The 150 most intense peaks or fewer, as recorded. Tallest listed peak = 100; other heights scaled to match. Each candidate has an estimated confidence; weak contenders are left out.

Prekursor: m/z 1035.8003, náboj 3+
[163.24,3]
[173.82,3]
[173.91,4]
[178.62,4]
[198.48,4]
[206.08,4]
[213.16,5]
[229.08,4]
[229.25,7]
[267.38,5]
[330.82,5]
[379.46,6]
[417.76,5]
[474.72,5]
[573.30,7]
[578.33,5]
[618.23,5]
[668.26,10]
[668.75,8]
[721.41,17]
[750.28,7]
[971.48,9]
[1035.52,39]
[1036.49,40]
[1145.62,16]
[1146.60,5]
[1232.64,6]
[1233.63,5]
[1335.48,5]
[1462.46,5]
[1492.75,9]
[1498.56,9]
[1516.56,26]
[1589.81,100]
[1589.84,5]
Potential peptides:
#1 EDSSGMHHENQTYPPYSPQAQPQAIHR (toss-up, 60%)
Explained peaks: y10^2 (573.30) | b11-17^2 (618.23) | b12-18^2 (668.26) | y6 (721.41) | b13-17^2 (750.28) | y10 (1145.62) | y11 (1232.64) | b12-18 (1335.48) | y13 (1492.75) | b13-18 (1498.56) | b13 (1516.56) | y14 (1589.81)

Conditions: Sample species: Mus musculus. Sample details: strain: GC-1 spermatogonial cell line; material: cell lysate; extract: anti-Flag immunoprecipitation, in-gel digest. The peptides come from proteins digested with trypsin. Mass spectrometer: Orbitrap Fusion Lumos. Where isotope peaks gave a fragment's charge, it was converted to its singly charged m/z.